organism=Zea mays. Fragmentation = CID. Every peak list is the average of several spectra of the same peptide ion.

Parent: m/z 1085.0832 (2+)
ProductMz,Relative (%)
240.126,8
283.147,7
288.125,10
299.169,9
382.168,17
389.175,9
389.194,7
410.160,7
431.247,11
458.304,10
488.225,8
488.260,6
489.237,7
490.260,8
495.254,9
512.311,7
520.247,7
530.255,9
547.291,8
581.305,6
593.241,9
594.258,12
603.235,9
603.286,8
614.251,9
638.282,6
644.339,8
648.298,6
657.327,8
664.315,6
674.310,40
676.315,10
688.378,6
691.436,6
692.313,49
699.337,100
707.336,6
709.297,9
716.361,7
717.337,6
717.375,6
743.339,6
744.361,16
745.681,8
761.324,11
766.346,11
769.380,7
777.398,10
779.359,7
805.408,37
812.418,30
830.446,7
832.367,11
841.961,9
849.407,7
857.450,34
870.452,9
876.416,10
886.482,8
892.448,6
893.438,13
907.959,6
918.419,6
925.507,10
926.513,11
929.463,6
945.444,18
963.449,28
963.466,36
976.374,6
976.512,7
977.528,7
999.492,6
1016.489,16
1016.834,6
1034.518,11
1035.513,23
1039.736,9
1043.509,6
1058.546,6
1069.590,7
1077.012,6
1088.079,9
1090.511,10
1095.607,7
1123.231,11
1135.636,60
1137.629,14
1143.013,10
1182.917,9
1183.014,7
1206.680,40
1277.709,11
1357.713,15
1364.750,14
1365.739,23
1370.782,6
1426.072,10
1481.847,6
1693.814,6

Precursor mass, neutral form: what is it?
2168.152 Da = 2 × (m/z − 1.00728).

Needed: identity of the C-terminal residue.
Residue: lysine (K).

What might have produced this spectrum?
VASTEGFISAAPILLPDGPWK
Reliability: near certain

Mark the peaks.
b3-H2O (240.126), b5 (488.225), a7 (664.315), b7-H2O (674.310), b7 (692.313), y6 (699.337), a8 (777.398), b8 (805.408), y7 (812.418), b9 (892.448), y8 (925.507), y8 isotope (926.513), b10-H2O (945.444), b10 (963.466), b11-H2O (1016.489), b11 (1034.518), y20++ (1035.513), y10 (1135.636), y11 (1206.680), y12 (1277.709), b14 (1357.713), y13 (1364.750)

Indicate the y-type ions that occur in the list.
y6, y7, y8, y10, y11, y12, y13 and y20.